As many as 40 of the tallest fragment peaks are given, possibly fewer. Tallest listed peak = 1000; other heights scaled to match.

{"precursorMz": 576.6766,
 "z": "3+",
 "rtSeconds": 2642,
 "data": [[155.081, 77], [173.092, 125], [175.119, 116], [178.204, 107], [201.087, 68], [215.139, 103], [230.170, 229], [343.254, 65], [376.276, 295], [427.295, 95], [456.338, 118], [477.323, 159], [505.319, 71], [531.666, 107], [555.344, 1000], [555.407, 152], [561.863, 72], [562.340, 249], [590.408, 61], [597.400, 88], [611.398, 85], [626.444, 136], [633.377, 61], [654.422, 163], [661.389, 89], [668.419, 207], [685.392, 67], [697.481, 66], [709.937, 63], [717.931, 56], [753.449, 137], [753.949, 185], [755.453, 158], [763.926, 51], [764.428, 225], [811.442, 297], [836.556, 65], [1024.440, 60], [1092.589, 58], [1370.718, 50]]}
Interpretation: [TMT6plex]-LLVAARPTAVNM[Oxidation]AR
Confidence: secure, 99%
PTMs: a TMT 6/10/11-plex tag on the N-terminus and oxidation on M12; Molecular formula: C72[13C]4H135N22[15N]O20S; Calculated mass: 1727.0079 Da; Precursor error: +0.0 ppm; Explained intensity: 48%; Protein: Methylthioribose-1-phosphate isomerase (Mri1, Q9CQT1); Location: 85-98; Observed mass: 1727.008 Da
Peaks accounted for: 175.119 = y1 | 343.254 = b1 | 456.338 = b2 | 555.407 = b3 | 626.444 = b4 | 697.481 = b5 | 427.295 = b6++ | 561.863 = b9++ | 611.398 = b10++ | 668.419 = b11++ | 811.442 = y8-CH4SO | 836.556 = b6-NH3 | 555.344 = precursor-CH4SO+++ | 230.170 = tag ion

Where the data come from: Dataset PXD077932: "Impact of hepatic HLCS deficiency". The sample analysed here came from Mus musculus. Conditions of this sample: run type: fraction series; material: liver; genotype: Hlcs floxed; time: 24 h fasted; tmt mix: eGFP-injected control and iCre-injected Hlcs liver knockout; fraction: 12. Protease used: trypsin. Fragment spectra were generated by HCD and measured on Orbitrap Fusion Lumos.